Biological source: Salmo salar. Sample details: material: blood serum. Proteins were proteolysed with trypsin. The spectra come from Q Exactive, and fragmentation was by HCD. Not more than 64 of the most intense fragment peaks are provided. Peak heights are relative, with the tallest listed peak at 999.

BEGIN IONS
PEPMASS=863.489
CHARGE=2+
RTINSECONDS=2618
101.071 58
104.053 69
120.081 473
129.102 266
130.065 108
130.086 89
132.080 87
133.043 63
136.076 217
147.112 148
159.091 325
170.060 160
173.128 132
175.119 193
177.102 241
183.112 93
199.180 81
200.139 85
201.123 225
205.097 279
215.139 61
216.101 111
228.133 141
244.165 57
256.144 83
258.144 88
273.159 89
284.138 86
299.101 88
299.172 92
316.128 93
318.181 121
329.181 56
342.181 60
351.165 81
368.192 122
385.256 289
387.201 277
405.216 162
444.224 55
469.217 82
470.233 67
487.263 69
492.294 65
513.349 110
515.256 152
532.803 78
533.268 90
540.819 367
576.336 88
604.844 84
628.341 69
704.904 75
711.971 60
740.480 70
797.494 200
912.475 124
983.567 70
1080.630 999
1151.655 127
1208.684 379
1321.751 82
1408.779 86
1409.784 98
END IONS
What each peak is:
120.08,imm(F)
159.09,imm(W)
173.13,IS-CO internal
175.12,y1
177.10,a2
183.11,IS-H2O internal
201.12,IS internal
205.10,b2
228.13,GAV internal
256.14,PW-CO internal
258.14,SLG internal
284.14,PW internal
318.18,b3
329.18,SLGA internal
385.26,y3
387.20,b4-H2O
405.22,b4
469.22,PWGGA internal
492.29,y9^2
513.35,y4
540.82,y10^2
576.34,y11^2
604.84,y12^2
628.34,b7-H2O
704.90,y14^2
740.48,y7
797.49,y8
983.57,y9
1080.63,y10
1151.66,y11
1208.68,y12
1321.75,y13
1408.78,y14
1409.78,y14 M+1
Match: GFISLGAPWGGAVKPIR (tentative, 50%) or GFISLGAPWGGAVKPLR (tentative, 50%)
These differ only by I and L, which have the same mass.
Observed mass: 1724.963 Da